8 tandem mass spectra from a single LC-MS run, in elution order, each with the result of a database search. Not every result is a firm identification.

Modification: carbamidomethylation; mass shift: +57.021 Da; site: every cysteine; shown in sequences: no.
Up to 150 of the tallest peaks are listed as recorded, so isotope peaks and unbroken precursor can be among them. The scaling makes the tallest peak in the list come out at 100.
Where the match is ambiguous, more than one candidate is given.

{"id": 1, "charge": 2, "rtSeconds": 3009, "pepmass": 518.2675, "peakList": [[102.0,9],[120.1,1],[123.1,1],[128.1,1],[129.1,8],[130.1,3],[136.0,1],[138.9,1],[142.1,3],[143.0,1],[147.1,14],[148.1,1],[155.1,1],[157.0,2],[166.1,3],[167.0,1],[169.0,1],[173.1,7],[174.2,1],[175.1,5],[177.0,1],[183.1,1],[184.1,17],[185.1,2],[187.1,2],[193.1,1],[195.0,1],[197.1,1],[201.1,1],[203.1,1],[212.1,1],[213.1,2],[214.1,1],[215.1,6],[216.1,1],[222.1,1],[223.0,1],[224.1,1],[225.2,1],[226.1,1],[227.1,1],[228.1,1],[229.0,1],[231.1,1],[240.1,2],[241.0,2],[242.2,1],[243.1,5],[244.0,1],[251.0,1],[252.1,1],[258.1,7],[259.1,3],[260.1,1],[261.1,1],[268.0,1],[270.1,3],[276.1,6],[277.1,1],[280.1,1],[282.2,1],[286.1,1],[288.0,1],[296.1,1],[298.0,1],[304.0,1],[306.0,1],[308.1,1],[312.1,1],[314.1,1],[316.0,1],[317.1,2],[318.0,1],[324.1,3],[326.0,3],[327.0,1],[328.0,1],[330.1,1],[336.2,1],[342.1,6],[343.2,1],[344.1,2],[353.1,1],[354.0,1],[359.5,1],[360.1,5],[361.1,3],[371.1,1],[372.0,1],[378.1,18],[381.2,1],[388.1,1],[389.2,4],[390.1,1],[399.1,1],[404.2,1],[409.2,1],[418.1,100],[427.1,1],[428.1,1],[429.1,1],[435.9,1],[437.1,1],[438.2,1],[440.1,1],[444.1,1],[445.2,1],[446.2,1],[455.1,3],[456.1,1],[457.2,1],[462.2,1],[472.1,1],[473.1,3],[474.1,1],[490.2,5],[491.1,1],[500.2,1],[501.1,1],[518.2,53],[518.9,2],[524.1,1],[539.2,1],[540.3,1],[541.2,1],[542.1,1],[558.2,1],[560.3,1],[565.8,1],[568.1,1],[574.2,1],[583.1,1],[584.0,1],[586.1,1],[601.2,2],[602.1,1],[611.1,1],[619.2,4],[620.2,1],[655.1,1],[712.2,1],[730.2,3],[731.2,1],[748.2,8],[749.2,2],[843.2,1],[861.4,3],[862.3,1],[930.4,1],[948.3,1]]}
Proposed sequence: SSLEETLEK (firm, 99%)
Calculated mass: 1034.5132 Da | Share of listed intensity explained: 16%
Ion assignments: 147.1 y(1), 276.1 y(2), 389.2 y(3), 490.2 y(4), 748.2 y(6), 175.1 b(2), 129.1 y(1)-H2O, 258.1 y(2)-H2O, 730.2 y(6)-H2O, 270.1 b(3)-H2O, 390.1 y(3)+i, 491.1 y(4)+i, 731.2 y(6)-H2O+i, 749.2 y(6)+i

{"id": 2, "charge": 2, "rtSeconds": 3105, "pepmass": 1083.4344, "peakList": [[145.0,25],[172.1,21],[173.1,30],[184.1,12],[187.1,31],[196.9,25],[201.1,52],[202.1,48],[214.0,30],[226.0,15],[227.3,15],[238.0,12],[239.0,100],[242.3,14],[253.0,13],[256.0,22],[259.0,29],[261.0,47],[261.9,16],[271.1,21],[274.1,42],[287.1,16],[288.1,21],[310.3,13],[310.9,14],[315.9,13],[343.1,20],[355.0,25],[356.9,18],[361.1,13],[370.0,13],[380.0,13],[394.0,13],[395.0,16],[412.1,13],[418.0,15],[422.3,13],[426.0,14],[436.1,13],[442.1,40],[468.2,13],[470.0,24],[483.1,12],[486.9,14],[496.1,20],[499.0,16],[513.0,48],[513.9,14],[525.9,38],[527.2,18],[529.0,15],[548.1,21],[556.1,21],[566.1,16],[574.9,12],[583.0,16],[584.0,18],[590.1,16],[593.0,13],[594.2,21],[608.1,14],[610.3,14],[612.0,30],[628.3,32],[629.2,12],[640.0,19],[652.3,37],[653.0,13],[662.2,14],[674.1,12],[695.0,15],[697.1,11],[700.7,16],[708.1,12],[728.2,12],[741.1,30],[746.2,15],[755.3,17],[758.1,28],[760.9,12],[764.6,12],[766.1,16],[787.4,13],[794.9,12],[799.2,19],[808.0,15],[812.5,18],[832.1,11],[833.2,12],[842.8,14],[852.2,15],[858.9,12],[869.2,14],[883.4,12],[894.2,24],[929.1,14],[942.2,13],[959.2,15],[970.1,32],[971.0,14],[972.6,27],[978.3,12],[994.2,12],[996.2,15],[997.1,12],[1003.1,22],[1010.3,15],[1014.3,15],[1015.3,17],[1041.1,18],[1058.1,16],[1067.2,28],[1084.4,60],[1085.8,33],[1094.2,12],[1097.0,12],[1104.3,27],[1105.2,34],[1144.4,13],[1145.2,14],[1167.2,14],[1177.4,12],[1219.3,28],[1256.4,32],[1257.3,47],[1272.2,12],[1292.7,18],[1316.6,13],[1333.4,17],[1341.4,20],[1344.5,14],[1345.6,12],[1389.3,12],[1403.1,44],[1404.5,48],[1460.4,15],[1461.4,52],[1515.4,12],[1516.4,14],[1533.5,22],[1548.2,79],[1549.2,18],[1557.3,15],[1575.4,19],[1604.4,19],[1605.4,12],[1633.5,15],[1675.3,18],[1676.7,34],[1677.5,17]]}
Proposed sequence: no peptide assigned

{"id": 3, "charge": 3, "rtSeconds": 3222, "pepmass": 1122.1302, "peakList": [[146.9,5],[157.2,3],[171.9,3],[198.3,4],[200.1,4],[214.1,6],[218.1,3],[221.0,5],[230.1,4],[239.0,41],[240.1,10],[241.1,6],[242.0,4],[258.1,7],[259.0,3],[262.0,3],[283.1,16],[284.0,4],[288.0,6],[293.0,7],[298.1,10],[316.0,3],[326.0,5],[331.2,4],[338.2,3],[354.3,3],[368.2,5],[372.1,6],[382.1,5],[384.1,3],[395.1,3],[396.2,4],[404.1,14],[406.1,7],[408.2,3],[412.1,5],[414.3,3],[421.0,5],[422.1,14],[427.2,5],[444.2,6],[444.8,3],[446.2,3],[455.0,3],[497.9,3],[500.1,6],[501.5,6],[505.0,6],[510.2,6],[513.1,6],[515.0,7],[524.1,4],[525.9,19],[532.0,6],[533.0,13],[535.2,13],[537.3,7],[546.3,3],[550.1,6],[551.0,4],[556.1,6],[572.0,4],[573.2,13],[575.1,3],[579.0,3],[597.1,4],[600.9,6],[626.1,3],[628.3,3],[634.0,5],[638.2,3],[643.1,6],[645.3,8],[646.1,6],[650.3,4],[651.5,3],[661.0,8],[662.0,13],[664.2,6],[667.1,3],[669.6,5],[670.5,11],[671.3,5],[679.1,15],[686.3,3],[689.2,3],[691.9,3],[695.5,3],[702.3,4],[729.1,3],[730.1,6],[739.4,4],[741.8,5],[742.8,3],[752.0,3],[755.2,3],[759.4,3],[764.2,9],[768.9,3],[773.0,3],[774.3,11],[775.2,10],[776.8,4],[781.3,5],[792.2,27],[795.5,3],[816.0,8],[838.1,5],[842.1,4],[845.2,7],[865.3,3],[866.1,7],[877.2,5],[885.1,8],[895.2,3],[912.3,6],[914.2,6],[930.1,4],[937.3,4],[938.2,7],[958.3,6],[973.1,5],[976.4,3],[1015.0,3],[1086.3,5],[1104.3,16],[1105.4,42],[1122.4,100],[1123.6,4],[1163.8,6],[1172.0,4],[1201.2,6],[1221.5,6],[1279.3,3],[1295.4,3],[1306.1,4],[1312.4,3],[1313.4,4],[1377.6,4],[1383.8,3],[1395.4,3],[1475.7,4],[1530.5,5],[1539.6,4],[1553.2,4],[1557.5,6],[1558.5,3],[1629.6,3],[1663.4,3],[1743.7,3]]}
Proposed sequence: no peptide assigned

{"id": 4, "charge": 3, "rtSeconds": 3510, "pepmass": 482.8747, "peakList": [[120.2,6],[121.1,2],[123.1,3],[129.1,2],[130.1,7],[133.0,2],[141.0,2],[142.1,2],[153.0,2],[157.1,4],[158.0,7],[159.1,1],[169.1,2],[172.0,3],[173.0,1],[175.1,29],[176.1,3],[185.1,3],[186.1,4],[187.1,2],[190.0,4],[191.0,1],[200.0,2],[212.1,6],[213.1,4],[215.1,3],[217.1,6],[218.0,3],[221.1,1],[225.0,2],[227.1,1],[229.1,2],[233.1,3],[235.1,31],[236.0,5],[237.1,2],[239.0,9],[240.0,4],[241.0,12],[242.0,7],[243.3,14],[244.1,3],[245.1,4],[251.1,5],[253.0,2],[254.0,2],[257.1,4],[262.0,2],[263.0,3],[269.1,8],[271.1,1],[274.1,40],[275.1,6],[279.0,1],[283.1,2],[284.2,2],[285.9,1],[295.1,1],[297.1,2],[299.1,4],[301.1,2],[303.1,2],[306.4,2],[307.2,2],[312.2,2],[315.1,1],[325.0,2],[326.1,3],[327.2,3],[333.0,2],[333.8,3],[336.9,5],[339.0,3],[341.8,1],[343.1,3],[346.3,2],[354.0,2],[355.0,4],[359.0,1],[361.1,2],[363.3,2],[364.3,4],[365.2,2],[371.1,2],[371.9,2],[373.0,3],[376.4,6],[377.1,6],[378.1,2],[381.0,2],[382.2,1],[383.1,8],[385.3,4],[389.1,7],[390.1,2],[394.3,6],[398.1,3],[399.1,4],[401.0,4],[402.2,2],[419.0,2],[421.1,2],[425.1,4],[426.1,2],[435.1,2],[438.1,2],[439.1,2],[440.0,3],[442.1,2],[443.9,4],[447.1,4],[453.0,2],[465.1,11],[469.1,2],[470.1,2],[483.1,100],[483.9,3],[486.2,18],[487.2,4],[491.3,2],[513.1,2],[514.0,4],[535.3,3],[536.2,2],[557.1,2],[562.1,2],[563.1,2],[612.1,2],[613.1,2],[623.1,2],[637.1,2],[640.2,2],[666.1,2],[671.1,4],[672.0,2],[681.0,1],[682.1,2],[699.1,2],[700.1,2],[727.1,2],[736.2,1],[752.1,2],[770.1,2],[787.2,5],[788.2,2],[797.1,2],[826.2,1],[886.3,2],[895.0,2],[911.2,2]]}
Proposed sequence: not identified

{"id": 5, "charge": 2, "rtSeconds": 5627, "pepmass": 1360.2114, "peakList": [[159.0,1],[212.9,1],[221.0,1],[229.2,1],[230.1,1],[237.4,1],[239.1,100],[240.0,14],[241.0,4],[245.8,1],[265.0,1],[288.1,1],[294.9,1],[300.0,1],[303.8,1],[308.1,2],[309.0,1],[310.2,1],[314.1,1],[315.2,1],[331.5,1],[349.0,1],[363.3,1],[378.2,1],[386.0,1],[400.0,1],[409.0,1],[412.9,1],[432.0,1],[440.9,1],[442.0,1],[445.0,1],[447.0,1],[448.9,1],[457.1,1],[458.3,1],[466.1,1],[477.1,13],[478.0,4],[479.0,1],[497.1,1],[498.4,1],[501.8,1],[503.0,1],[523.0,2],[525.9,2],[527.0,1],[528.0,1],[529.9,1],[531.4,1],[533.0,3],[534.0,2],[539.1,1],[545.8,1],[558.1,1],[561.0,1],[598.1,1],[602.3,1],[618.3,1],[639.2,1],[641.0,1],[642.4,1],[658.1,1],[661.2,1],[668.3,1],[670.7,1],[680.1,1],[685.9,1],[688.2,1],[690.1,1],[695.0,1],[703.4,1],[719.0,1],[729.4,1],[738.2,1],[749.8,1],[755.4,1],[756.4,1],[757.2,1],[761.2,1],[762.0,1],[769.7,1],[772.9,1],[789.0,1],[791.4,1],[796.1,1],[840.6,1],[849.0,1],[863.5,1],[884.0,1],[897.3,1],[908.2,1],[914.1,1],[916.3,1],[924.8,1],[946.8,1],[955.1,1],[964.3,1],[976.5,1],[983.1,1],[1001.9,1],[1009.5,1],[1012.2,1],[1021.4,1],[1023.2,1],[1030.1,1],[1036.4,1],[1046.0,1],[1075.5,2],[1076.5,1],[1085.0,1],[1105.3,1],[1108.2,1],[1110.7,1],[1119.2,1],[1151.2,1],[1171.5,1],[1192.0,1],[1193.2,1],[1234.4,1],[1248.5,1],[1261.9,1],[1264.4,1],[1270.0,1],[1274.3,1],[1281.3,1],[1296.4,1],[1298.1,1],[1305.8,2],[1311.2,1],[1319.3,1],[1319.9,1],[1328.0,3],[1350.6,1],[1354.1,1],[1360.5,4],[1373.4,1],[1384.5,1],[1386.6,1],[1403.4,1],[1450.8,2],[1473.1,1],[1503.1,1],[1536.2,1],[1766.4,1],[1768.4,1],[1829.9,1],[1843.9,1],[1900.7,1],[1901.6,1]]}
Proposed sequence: unidentified

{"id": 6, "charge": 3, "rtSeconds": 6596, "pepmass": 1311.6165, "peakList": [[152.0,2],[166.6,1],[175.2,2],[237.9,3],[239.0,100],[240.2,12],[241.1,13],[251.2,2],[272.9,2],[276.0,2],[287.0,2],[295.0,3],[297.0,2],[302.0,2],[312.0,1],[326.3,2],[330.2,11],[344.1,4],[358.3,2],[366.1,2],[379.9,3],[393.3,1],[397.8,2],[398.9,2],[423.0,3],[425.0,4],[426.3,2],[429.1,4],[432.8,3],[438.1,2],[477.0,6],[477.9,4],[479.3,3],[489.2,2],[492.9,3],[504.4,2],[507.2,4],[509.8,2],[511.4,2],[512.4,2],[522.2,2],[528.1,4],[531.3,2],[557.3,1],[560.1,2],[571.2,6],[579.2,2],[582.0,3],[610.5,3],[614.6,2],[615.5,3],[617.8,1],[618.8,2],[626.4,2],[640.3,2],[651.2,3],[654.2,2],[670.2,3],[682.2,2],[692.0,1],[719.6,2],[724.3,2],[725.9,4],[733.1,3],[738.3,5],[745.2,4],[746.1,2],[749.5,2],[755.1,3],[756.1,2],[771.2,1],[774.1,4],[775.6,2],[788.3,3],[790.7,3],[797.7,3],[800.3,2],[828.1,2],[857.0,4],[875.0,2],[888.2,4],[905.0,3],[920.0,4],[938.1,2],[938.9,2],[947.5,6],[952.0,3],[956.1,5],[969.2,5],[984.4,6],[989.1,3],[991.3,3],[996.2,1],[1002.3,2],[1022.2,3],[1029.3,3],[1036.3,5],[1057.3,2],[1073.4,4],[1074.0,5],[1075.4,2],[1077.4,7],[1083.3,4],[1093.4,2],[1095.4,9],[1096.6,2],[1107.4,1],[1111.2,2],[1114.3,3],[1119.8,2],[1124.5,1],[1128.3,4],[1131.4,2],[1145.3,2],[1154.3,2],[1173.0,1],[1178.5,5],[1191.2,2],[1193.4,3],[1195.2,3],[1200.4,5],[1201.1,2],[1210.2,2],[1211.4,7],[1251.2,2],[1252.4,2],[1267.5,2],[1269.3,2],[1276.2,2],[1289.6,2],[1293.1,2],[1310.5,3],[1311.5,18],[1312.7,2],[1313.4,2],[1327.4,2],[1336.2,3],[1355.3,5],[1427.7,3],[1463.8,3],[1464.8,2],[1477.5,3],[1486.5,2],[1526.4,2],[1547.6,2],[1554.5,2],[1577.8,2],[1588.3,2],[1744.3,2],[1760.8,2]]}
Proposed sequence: not identified

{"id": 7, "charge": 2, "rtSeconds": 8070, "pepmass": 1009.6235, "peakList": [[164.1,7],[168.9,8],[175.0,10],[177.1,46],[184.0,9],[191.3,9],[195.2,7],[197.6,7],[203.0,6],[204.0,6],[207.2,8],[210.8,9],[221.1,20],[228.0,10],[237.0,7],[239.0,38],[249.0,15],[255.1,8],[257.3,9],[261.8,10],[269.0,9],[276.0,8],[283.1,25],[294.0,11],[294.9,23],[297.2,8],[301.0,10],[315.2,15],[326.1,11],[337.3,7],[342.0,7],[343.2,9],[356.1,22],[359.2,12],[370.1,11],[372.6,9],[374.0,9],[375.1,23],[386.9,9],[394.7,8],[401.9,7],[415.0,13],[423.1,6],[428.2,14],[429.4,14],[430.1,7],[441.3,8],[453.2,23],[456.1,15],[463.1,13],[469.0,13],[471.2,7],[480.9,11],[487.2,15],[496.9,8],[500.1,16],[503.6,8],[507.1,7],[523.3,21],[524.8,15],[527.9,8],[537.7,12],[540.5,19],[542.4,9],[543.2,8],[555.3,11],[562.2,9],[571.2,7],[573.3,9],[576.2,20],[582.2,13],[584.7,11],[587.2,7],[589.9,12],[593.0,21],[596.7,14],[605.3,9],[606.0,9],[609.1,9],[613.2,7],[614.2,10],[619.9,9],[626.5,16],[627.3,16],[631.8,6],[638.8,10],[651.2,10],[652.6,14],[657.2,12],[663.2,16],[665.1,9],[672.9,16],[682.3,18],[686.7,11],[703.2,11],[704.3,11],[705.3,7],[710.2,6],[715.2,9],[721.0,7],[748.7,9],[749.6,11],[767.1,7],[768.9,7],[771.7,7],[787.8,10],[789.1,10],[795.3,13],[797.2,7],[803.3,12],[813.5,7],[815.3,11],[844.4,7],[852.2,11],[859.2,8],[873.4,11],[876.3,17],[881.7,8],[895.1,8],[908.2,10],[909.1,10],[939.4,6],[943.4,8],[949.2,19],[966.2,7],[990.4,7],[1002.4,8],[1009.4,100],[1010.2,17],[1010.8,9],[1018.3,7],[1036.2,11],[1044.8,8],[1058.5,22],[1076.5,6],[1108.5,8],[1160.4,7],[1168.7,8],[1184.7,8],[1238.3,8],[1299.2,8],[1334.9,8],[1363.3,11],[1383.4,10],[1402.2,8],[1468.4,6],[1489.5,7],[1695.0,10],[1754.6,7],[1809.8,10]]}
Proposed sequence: none found

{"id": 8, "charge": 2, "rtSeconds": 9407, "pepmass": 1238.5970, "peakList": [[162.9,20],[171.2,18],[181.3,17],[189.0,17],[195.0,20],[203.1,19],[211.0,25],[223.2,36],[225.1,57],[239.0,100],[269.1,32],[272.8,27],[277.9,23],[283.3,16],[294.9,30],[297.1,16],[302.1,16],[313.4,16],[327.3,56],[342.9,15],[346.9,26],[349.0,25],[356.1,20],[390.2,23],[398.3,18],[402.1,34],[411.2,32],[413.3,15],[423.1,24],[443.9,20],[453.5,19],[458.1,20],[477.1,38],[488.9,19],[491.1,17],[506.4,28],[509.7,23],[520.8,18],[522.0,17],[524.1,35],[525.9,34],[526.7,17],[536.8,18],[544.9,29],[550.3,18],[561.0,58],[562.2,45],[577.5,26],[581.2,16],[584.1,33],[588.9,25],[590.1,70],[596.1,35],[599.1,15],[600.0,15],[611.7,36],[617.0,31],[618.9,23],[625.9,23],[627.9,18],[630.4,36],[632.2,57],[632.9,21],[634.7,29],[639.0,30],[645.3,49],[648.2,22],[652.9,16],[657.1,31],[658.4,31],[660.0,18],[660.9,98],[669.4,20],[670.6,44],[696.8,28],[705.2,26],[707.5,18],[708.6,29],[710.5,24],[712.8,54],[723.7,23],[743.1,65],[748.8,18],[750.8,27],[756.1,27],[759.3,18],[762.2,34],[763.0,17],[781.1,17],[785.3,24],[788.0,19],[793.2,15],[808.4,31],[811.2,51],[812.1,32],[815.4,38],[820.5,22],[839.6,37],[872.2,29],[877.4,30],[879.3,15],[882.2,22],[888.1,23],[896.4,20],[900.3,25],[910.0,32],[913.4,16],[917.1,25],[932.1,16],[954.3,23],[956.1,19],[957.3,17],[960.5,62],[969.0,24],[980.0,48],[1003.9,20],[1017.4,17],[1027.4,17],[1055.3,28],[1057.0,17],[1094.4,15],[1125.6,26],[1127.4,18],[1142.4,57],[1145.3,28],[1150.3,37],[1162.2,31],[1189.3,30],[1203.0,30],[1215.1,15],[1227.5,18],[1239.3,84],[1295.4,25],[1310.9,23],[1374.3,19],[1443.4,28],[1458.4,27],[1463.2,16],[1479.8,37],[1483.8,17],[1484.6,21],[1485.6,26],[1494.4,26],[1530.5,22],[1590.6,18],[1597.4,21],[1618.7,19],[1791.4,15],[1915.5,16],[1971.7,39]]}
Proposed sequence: no peptide assigned

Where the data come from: Organisms in this study: Vibrio cholerae O1 biovar El Tor str. N16961 and Vibrio phage ICP1_2006_E. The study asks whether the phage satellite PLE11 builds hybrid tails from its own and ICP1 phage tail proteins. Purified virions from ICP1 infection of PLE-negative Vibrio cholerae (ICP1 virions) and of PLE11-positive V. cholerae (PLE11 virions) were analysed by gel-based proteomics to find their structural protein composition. Sample conditions: strain: ICP1_2006_Dha_E deltaCRISPR deltacas2-3; material: purified ICP1 virions; genotype: PLE-negative host; treatment: infection with ICP1_2006_Dha_E deltaCRISPR deltacas2-3 at MOI 2.5. Digestion enzyme: trypsin. Acquired on Orbitrap Fusion Lumos with HCD. Low-resolution MS/MS; allow 0.5 m/z on fragment masses.